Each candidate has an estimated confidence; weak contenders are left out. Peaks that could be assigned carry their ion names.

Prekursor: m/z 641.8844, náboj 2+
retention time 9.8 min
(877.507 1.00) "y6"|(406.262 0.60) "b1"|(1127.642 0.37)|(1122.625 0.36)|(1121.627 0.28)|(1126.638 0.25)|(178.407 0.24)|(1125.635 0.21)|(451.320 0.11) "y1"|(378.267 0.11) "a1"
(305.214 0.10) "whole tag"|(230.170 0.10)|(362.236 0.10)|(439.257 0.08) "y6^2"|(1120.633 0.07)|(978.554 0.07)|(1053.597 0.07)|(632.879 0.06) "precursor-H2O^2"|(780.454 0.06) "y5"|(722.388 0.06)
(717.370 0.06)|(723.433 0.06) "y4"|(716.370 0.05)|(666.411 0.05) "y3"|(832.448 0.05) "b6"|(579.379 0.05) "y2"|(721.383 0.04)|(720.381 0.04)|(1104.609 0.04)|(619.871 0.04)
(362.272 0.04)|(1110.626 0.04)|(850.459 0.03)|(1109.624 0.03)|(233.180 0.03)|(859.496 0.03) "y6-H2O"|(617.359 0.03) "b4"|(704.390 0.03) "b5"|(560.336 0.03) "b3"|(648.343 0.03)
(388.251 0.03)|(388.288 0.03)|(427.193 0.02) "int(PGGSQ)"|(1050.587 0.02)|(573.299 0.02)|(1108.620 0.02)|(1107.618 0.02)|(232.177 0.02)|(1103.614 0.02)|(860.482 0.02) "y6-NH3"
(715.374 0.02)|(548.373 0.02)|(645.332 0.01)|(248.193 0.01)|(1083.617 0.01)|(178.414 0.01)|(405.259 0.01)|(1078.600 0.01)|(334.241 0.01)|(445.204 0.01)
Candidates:
- (tmtpro)-TPGGSQK(tmtpro), 0.99
Modifications: a TMTpro tag on the N-terminus and a TMTpro tag on K7
Chemical formula: C43[13C]14H97N11[15N]4O17
Calculated mass: 1281.7538 Da
Error: +0.4 ppm
Matched intensity: 46%
Cleavages seen: 6 of 6
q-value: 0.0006
Protein's organism: Homo sapiens
Precursor neutral mass: 1281.754 Da
Residues the ladder does not order: none

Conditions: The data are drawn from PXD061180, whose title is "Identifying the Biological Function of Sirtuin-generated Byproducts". The sample was prepared from Homo sapiens. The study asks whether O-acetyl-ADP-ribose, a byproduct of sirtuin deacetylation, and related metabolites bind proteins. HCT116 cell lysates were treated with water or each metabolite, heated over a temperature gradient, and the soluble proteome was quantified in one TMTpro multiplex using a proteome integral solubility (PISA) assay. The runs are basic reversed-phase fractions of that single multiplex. Digest: trypsin. Fragmentation was carried out by HCD, with Orbitrap Fusion Lumos as the instrument.